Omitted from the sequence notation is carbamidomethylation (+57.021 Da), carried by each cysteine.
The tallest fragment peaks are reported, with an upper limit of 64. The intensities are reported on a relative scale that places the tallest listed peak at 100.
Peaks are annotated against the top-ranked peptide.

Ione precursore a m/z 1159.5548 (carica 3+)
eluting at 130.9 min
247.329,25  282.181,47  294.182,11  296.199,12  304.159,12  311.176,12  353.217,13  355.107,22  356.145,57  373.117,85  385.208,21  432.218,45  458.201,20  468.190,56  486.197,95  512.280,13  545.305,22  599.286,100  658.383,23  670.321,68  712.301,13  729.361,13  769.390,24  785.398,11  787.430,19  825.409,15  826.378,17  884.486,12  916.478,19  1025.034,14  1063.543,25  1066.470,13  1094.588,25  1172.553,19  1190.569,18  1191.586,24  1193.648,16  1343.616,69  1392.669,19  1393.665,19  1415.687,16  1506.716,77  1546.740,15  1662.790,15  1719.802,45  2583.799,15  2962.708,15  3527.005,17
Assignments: 599.286 = b(5)+, 486.197 = b(4)+, 373.117 = b(3)+, 1506.716 = y(12)+, 670.321 = b(6)+, 468.190 = b(4)-H2O+, 432.218 = y(3)+, 1719.802 = y(15)+, 1063.543 = y(8)+, 769.390 = b(7)+, 1191.586 = y(9)+, 658.383 = y(5)+, 545.305 = y(4)+, 355.107 = b(3)-H2O+, 385.208 = y(6)-H2O++, 787.430 = y(6)+, 916.478 = y(7)+, 1393.665 = y(11)+ iso1, 1392.669 = y(11)+, 1662.790 = y(14)+, 304.159 = y(2)+
Shortlist:
- CQ[Ammonia-loss]TLLAVLQTSSTGNEAGGVNSNQFEELLQER (moderate)
Precursor neutral mass: 3475.643 Da

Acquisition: The sample was taken from Homo sapiens. Cells lysed in urea/thiourea/CHAPS buffer, proteins stacked in acrylamide gel, in-gel trypsin digestion; label-free LC-MS on Ultimate 3000 RSLC with 2 h gradient and Q Exactive Plus, data-dependent top10; MaxQuant LFQ. Sample details: strain: UM-UC-3; material: cultured cells; genotype: empty vector control; health: urothelial carcinoma; medium: DMEM GlutaMAX with 10% fetal calf serum. Cleaved with trypsin. Peptides were fragmented with HCD.